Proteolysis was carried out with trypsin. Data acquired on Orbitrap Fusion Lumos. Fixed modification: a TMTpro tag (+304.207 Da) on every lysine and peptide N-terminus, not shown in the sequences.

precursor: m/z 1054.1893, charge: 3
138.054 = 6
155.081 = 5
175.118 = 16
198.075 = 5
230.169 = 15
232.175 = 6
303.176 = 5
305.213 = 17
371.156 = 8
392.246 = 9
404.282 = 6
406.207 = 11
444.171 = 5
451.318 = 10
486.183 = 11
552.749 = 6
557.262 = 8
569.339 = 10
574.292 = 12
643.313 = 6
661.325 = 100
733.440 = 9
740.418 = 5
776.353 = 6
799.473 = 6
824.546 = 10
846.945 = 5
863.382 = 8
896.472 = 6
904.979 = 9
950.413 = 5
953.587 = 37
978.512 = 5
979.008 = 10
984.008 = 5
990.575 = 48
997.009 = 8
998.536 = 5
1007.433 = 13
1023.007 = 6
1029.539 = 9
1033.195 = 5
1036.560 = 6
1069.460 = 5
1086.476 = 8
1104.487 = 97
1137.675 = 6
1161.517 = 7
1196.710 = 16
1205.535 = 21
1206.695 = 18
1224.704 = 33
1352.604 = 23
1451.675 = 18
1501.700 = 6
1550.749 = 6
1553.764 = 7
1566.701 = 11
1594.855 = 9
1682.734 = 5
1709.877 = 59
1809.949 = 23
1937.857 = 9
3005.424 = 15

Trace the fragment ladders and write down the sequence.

Precursor m/z = 1054.1893, charge = 3+, neutral mass = 3159.546 Da.

The y series is read from the C-terminus and starts from water plus a proton (19.018):
y1 175.118: +156.100 = R
y2 303.176: +128.058 = Q
y ion 574.292: +271.116 = a gap that fits D + R (order open)
y ion 661.325: +87.033 = S
y ion 776.353: +115.028 = D
y ion 863.382: +87.029 = S
y ion 950.413: +87.031 = S
y ion 1007.433: +57.020 = G
y ion 1104.487: +97.054 = P
y ion 1205.535: +101.048 = T
y ion 1352.604: +147.069 = F
y ion 1451.675: +99.071 = V
y ion 1566.701: +115.026 = D
Interval from the last y ion to the full peptide (MH+): 1593.85 = an unassigned stretch

b series, read from the N-terminus, beginning at a proton (1.007):
b1 392.246: +391.239 = S with the terminal +304.21
b2 824.546: +432.300 = K(+304.21)
b3 953.587: +129.041 = E
b5 1137.675: +184.088 = a gap that fits P + S (order open)
b6 1224.704: +87.029 = S
b ion 1594.855: +370.151 = an unassigned stretch
b ion 1709.877: +115.022 = D

Reading, N- to C-terminus: SKE[184.088]S[370.151]DVFTPGSSDS[271.116]QR (unresolved stretches are given as masses).

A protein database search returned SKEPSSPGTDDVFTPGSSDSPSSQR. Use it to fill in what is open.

PS accounts for the 184.088 gap (calc. 184.085).
PGTD accounts for the 370.151 gap (calc. 370.149).
PSS accounts for the 271.116 gap (calc. 271.117).
The peptide's calculated mass is 3159.545 Da.

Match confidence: 99%
Assigned peaks: 175.118 is y1, 303.176 is y2, 574.292 is y5, 661.325 is y6, 776.353 is y7, 863.382 is y8, 950.413 is y9, 1007.433 is y10, 1104.487 is y11, 552.749 is y11 2+, 1205.535 is y12, 1352.604 is y13, 1451.675 is y14, 1566.701 is y15, 392.246 is b1, 824.546 is b2, 953.587 is b3, 1137.675 is b5, 569.339 is b5 2+, 1224.704 is b6, 740.418 is b9 2+, 1594.855 is b10, 1709.877 is b11, 904.979 is b12 2+, 978.512 is b13 2+, 557.262 is y5-NH3, 643.313 is y6-H2O, 1086.476 is y11-H2O, 1206.695 is b6-H2O, 896.472 is b12-NH3 2+, 1196.710 is a6, 155.081 is internal PG, 371.156 is internal PGTD, 444.171 is internal PGSSD, 486.183 is internal PGTDD, 305.213 is whole tag, 979.008 is b13 2+ M+1